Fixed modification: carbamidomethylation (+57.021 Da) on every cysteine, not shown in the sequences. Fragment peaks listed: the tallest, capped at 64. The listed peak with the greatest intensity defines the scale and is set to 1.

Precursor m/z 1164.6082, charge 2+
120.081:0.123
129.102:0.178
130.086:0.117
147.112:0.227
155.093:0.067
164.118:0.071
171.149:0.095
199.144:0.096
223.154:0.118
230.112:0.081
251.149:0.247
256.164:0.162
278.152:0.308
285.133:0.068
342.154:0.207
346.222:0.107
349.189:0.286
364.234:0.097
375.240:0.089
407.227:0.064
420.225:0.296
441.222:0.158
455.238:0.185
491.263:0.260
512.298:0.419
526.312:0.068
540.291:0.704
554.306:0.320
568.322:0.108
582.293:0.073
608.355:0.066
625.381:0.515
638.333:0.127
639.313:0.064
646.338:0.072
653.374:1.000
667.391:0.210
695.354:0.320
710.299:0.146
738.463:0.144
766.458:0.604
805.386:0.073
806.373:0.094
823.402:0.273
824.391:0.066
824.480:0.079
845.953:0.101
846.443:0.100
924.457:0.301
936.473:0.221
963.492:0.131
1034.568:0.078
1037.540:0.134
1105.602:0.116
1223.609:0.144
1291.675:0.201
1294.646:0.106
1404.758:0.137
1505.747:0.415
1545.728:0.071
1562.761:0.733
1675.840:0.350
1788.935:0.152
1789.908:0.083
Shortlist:
* VVGFHLLGPNAGEITQGFAAAMK	confident, 99%
Calculated monoisotopic mass: 2327.2096 Da | Intensity explained: 84% | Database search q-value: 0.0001 | Organism: Mus musculus | Observed mass: 2327.202 Da
Ions assigned:
120.08  imm. F
129.10  y1-H2O
130.09  y1-NH3
147.11  y1
171.15  a2
199.14  b2
223.15  HL-CO internal
230.11  TQ internal
251.15  HL internal
256.16  b3
278.15  y2
285.13  FH internal
342.15  GFH internal
349.19  y3
364.23  HLL internal
420.23  y4
441.22  VGFH internal
455.24  GFHL internal
491.26  y5
512.30  a5
540.29  b5
625.38  a6
638.33  y6
639.31  y13-NH3++
646.34  b13++
653.37  b6
695.35  y7
738.46  a7
766.46  b7
806.37  y8-NH3
823.40  y8
845.95  b17++
924.46  y9
963.49  y19++
1034.57  b10
1037.54  y10
1105.60  b11
1223.61  y12
1291.68  b13
1294.65  y13
1404.76  b14
1505.75  y15
1545.73  y16-NH3
1562.76  y16
1675.84  y17
1788.94  y18

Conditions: Sampled organism(s): Mus musculus. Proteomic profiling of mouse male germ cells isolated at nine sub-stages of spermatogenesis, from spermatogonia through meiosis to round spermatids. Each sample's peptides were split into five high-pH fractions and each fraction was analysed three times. Recorded for this sample: material: male germ cells; fraction: fraction 5. Enzyme: trypsin. MS/MS on Q Exactive HF, fragmentation by HCD.